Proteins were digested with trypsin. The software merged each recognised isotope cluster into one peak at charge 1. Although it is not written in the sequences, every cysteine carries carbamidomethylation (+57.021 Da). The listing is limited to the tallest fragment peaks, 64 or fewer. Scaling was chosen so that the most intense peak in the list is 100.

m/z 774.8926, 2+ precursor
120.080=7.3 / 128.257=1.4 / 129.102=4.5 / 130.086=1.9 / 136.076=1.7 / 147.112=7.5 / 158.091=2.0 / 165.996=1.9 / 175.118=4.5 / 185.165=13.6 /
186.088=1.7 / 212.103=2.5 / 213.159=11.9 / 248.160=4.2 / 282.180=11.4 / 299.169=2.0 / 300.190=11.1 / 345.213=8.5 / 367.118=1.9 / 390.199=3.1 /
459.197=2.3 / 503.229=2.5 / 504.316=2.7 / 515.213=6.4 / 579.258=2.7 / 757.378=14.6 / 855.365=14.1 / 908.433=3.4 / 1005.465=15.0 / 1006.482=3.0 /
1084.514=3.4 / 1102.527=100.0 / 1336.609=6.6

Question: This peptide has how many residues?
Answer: The peptide has 14 residues.

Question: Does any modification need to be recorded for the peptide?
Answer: Yes, this peptide has deamidation on N9.

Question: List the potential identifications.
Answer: VISFPPITN(+0.98)SEDTK
Probability correct: 90%

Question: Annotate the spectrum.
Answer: 120.080 = immonium F, 129.102 = y1-H2O+, 130.086 = y1-NH3+, 147.112 = y1+, 185.165 = a2+, 213.159 = b2+, 248.160 = y2+, 282.180 = b3-H2O+, 300.190 = b3+, 579.258 = y5+, 1005.465 = y9+, 1084.514 = y10-H2O+, 1102.527 = y10+, 1336.609 = y12+

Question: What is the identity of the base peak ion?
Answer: Assignment for m/z 1102.527: y10+, i.e. the last 10 residues (PPITNSEDTK), charge 1+.

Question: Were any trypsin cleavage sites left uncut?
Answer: No site was missed.

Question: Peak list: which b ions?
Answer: b2 and b3.